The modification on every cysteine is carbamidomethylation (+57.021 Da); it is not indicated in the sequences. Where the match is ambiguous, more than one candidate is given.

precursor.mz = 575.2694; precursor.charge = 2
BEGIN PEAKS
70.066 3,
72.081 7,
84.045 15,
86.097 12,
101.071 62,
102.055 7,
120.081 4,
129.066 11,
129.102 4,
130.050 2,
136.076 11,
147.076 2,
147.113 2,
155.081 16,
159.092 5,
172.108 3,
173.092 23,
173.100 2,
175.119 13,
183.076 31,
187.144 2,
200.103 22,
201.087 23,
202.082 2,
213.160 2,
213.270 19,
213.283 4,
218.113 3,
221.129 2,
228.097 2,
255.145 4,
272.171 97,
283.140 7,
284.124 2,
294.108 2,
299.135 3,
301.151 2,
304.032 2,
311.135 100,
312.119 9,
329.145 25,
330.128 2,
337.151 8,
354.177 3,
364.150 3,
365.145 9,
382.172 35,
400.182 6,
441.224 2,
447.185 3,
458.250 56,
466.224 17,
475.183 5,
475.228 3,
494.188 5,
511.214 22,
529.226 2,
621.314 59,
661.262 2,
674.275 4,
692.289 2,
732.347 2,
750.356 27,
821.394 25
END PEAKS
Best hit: EAQAEYWPR (prob. 0.99)
Theoretical neutral mass: 1148.5251 Da
Precursor error: -0.7 ppm
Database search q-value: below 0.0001
Protein match: CS domain-containing protein (CNAG_07558, J9VN86)
Protein positions: 96-104
Measured neutral mass: 1148.524 Da
Stretches of unproven order: E1-A2
Annotation:
BEGIN PEAKS
70.066 3 "imm. P",
72.081 7 "none",
84.045 15 "imm. E-H2O",
86.097 12 "none",
101.071 62 "imm. Q",
102.055 7 "a1+",
120.081 4 "none",
129.066 11 "none",
129.102 4 "none",
130.050 2 "none",
136.076 11 "imm. Y",
147.076 2 "none",
147.113 2 "none",
155.081 16 "none",
159.092 5 "imm. W",
172.108 3 "internal-AQ-CO",
173.092 23 "a2+",
173.100 2 "none",
175.119 13 "y1+",
183.076 31 "b2-H2O+",
187.144 2 "none",
200.103 22 "internal-AQ",
201.087 23 "b2+",
202.082 2 "none",
213.160 2 "none",
213.270 19 "none",
213.283 4 "none",
218.113 3 "none",
221.129 2 "none",
228.097 2 "none",
255.145 4 "y2-NH3+",
272.171 97 "y2+",
283.140 7 "none",
284.124 2 "none",
294.108 2 "none",
299.135 3 "none",
301.151 2 "a3+",
304.032 2 "none",
311.135 100 "b3-H2O+",
312.119 9 "b3-NH3+",
329.145 25 "b3+",
330.128 2 "none",
337.151 8 "none",
354.177 3 "none",
364.150 3 "internal-AEY",
365.145 9 "none",
382.172 35 "b4-H2O+",
400.182 6 "b4+",
441.224 2 "y3-NH3+",
447.185 3 "none",
458.250 56 "y3+",
466.224 17 "y7-H2O++",
475.183 5 "none",
475.228 3 "y7++",
494.188 5 "none",
511.214 22 "b5-H2O+",
529.226 2 "b5+",
621.314 59 "y4+",
661.262 2 "none",
674.275 4 "b6-H2O+",
692.289 2 "b6+",
732.347 2 "y5-H2O+",
750.356 27 "y5+",
821.394 25 "y6+"
END PEAKS

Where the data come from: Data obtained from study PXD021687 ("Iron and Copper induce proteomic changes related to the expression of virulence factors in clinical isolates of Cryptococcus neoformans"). Organism(s): Cryptococcus neoformans VNI. The sample: strain: clinical isolate 2807 (VNI); material: cytoplasmic protein extract of yeast cells; medium: minimal medium. Digest: trypsin. Mass spectrometer used: Q Exactive HF.